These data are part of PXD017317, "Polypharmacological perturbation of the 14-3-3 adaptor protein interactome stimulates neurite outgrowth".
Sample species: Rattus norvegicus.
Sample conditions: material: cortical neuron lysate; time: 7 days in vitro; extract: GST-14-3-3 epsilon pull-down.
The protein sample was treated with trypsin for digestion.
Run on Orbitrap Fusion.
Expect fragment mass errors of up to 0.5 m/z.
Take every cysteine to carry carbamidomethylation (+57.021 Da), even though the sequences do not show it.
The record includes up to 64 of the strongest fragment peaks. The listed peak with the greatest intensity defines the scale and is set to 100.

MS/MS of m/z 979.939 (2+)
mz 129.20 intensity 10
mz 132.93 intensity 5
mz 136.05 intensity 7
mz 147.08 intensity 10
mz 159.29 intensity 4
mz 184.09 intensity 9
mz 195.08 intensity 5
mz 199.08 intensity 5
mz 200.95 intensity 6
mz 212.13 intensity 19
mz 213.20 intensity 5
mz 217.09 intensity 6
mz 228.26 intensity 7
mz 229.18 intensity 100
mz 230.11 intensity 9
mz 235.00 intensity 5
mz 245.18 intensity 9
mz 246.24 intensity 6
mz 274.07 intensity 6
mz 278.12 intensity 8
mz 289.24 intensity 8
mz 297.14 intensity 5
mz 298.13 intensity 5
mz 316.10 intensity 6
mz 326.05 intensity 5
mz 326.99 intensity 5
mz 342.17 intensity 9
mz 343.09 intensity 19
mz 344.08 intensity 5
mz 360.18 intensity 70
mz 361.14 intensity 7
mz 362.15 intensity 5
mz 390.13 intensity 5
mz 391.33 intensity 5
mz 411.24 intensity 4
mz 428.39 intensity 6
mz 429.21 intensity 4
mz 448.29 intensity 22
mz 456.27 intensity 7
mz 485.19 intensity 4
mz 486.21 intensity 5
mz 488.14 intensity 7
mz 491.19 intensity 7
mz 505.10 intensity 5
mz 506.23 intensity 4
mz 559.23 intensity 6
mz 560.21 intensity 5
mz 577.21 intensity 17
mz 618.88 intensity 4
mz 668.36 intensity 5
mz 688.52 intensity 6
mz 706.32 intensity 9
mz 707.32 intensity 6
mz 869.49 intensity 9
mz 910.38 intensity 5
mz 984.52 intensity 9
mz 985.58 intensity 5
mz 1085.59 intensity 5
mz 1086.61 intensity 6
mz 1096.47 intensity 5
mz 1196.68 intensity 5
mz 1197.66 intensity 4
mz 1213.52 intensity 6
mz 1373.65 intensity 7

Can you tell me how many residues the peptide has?
Peptide length = 16 residues.

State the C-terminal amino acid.
Lysine (K)

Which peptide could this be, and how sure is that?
{"NNMILCQTDYEEGLMK": "99%"}

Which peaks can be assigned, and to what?
y1-H2O 129.20, immonium Y 136.05, y1 147.08, b2-NH3 212.13, b2 229.18, y2 278.12, b3-H2O 342.17, b3-NH3 343.09, b3 360.18, b3 iso1 361.14, y4 448.29, b4-NH3 456.27, y5-H2O 559.23, y5 577.21, y6 706.32, y7 869.49, y8 984.52, y8 iso1 985.58, y9 1085.59, y10-NH3 1196.68, y10-NH3 iso1 1197.66, y10 1213.52, y11 1373.65

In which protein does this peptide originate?
LIM domain only protein 3 (Lmo3, Q99MB5), residues 122 to 137 (other genes whose proteins hold it: 1).

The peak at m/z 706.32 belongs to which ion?
Peak at m/z 706.32, assigned y6: the last 6 residues (EEGLMK), charge 1+.